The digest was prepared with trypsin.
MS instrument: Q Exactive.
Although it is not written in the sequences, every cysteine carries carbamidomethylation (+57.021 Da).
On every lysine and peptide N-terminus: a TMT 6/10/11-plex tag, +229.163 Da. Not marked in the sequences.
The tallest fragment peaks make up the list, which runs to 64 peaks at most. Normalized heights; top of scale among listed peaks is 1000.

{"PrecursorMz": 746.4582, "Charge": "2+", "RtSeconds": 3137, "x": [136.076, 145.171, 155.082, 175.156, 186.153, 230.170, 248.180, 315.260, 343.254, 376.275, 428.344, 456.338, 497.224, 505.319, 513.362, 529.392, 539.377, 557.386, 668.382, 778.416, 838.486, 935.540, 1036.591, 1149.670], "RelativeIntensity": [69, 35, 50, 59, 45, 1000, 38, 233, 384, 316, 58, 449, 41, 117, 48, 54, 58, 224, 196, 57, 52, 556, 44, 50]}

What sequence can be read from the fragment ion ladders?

The precursor ion (m/z 746.4582, charge 2+) has a neutral mass of 1490.902 Da.

Take water plus a proton (19.018) as the start and read the y series from the C-terminus:
y1 376.275: +357.257 = K(+229.16)
y2 505.319: +129.044 = E
y3 668.382: +163.063 = Y
y5 838.486: +170.104 = possibly A + V, or G + L/I
y6 935.540: +97.054 = P
y7 1036.591: +101.051 = T
y8 1149.670: +113.079 = L/I
From the final y ion to the full peptide (MH+): 342.24 = L/I with the terminal +229.16

b ladder (N-terminus first), start = proton (1.007):
b1 343.254: +342.247 = L/I with the terminal +229.16
b2 456.338: +113.084 = L/I
b3 557.386: +101.048 = T

The steps fix LLTP<gap 170.104>YEK, where a mass stands for residues that they leave open. I and L are not distinguished.

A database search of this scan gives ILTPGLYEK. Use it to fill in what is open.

- GL: calculated 170.106, observed 170.104
The whole peptide comes to 1490.911 Da, against 1490.902 measured.

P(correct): 99%
Peaks accounted for: y1 = 376.275 | y2 = 505.319 | y3 = 668.382 | y5 = 838.486 | y6 = 935.540 | y7 = 1036.591 | y8 = 1149.670 | b1 = 343.254 | b2 = 456.338 | b3 = 557.386 | b3-H2O = 539.377 | a1 = 315.260 | a2 = 428.344 | a3 = 529.392 | internal-PG = 155.082 | imm(Y) = 136.076 | tag ion = 230.170